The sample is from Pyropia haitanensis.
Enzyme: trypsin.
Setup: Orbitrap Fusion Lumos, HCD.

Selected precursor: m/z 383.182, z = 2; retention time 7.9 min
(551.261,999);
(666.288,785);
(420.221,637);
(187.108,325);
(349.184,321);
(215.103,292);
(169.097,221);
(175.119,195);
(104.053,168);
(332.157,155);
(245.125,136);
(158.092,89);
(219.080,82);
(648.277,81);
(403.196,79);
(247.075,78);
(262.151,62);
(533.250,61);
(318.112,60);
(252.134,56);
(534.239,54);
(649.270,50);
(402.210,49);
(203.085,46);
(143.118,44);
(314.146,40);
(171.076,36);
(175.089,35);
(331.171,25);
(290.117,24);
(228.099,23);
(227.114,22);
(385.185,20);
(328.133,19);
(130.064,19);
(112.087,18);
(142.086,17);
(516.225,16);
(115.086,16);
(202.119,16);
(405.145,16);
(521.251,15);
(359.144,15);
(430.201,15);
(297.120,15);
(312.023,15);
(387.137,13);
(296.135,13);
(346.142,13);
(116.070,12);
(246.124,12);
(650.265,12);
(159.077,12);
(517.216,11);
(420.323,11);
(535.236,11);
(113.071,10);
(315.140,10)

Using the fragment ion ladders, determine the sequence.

The neutral mass calculated from the precursor m/z 383.182 and charge 2+ is 764.349 Da.

The y ions, taken from the C-terminus, build up from water plus a proton (19.018):
y1 175.119: +156.101 = R
y2 262.151: +87.032 = S
y3 349.184: +87.033 = S
y4 420.221: +71.037 = A
y5 551.261: +131.040 = M
y6 666.288: +115.027 = D
How far from the last y ion to MH+? 99.07 = V

The b series goes from the N-terminus, and its starting value is a proton (1.007):
b2 215.103: +214.096 = a mass that would fit D + V
b3 346.142: +131.039 = M

The peptide VDMASSR is the match, with a theoretical mass of 764.349 Da.

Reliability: almost certain
Interpreted peaks: y5 = 551.261, y6 = 666.288, y4 = 420.221, a2 = 187.108, y3 = 349.184, b2 = 215.103, y1 = 175.119, immonium M = 104.053, y3-NH3 = 332.157, y2-NH3 = 245.125, y1-NH3 = 158.092, int(DM-CO) = 219.080, y6-H2O = 648.277, y4-NH3 = 403.196, int(DM) = 247.075, y2 = 262.151, y5-H2O = 533.250, int(DMA) = 318.112, y5-NH3 = 534.239, y4-H2O = 402.210, int(MA) = 203.085, int(MA-CO) = 175.089, y3-H2O = 331.171, int(MAS) = 290.117, b3-H2O = 328.133, immonium R-NH3 = 112.087, int(DMAS) = 405.145, b3 = 346.142, int(AS) = 159.077